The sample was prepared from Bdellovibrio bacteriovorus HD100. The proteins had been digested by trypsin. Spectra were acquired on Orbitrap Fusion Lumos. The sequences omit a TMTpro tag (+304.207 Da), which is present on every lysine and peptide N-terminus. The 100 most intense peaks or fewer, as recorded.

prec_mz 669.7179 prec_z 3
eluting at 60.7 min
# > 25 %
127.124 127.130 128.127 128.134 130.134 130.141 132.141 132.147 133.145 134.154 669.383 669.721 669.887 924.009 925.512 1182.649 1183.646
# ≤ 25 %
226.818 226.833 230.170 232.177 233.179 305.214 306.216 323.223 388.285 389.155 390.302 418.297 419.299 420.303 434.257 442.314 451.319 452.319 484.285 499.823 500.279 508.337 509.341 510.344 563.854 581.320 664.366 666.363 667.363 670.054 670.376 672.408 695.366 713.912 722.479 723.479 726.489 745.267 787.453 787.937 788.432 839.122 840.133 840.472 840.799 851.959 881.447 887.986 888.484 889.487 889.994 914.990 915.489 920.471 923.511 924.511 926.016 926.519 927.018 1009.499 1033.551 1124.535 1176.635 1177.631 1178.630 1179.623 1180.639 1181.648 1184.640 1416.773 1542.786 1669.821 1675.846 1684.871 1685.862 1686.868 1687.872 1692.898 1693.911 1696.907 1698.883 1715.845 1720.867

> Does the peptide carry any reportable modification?
No.

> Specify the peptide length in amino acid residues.
Number of residues: 8.

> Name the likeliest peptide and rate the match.
EFNWQDKK (confidence 0.99)

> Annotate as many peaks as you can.
  127.12 reporter
  127.13 reporter
  128.13 reporter
  128.13 reporter
  130.13 reporter
  130.14 reporter
  132.14 reporter
  132.15 reporter
  133.15 reporter
  134.15 reporter
  305.21 tag ion
  306.22 tag ion M+1
  434.26 b1
  442.31 y2++
  451.32 y1
  452.32 y1 M+1
  499.82 y3++
  563.85 y4++
  581.32 b2
  667.36 a3
  669.72 precursor+++
  670.05 precursor+++ M+1
  695.37 b3
  713.91 y6++
  787.45 y7++
  881.45 b4
  1009.50 b5
  1124.54 b6

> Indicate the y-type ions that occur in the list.
y1, y2, y3, y4, y6 and y7.

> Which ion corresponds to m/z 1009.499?
The peak at m/z 1009.499 belongs to b5, i.e. the first 5 residues (EFNWQ), charge 1+.